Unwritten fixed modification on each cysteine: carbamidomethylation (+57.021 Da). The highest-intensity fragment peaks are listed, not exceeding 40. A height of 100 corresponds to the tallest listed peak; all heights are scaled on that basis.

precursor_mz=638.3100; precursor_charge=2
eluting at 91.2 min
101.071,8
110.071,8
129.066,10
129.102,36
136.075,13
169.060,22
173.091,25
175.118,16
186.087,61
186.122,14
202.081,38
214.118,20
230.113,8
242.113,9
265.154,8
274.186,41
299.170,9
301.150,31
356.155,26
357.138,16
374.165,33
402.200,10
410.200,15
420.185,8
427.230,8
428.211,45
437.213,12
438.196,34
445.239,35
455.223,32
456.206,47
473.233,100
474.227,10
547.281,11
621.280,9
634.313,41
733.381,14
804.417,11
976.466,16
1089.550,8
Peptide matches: {"GQLGDAVSGTDVR picked at isotope +1": "highly likely"}
Modified residues: none | Calculated mass: 1273.6262 Da | Share of listed intensity explained: 39% | Protein match: LIM and calponin homology domains-containing protein 1 (LIMCH1, Q9UPQ0) | Precursor neutral mass: 1274.605 Da (M+1 peak) | Order not fixed by the main ion series: G1-Q2, G4-D5, G9-D11
Peak identities:
101.071,8 = imm(Q)
110.071,8 = unassigned
129.066,10 = unassigned
129.102,36 = unassigned
136.075,13 = unassigned
169.060,22 = b2-17
173.091,25 = unassigned
175.118,16 = y1
186.087,61 = b2
186.122,14 = unassigned
202.081,38 = unassigned
214.118,20 = unassigned
230.113,8 = unassigned
242.113,9 = unassigned
265.154,8 = unassigned
274.186,41 = y2
299.170,9 = b3
301.150,31 = unassigned
356.155,26 = unassigned
357.138,16 = unassigned
374.165,33 = unassigned
402.200,10 = unassigned
410.200,15 = unassigned
420.185,8 = unassigned
427.230,8 = unassigned
428.211,45 = unassigned
437.213,12 = unassigned
438.196,34 = unassigned
445.239,35 = unassigned
455.223,32 = unassigned
456.206,47 = unassigned
473.233,100 = y4-17
474.227,10 = unassigned
547.281,11 = y5
621.280,9 = unassigned
634.313,41 = y6
733.381,14 = y7
804.417,11 = y8
976.466,16 = y10
1089.550,8 = y11

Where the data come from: Sample organism: Homo sapiens. Recorded for this sample: material: glioblastoma cell line cells. How were the ions fragmented? By HCD.